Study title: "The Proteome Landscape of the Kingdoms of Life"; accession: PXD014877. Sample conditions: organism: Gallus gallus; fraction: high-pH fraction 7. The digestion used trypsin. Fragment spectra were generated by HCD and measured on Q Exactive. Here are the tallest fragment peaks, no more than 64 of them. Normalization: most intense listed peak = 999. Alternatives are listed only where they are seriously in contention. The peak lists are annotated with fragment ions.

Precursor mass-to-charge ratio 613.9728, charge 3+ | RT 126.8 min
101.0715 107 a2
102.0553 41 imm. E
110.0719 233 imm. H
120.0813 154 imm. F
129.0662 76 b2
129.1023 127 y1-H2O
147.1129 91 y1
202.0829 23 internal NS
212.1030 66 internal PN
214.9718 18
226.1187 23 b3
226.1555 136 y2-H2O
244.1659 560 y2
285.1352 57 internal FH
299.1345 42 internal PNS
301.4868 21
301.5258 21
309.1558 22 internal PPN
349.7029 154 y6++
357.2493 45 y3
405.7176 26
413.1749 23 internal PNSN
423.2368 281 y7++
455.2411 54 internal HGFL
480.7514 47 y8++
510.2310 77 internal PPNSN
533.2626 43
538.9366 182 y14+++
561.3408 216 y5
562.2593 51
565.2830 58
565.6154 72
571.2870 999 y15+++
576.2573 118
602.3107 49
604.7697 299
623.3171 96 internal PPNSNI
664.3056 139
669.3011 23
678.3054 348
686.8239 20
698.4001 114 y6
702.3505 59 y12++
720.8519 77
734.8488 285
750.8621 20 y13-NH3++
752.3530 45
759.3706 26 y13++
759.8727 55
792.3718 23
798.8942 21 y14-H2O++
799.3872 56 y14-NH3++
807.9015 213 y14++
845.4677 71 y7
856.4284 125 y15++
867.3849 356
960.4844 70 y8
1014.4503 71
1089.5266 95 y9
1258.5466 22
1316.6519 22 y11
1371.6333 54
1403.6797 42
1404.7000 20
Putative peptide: GAPPNSNIEDFHGFLPK (prob. 99%)
Chemical formula: C84H122N22O25 | Order not shown by the fragments: G1-A2, N7-I8, G13-F14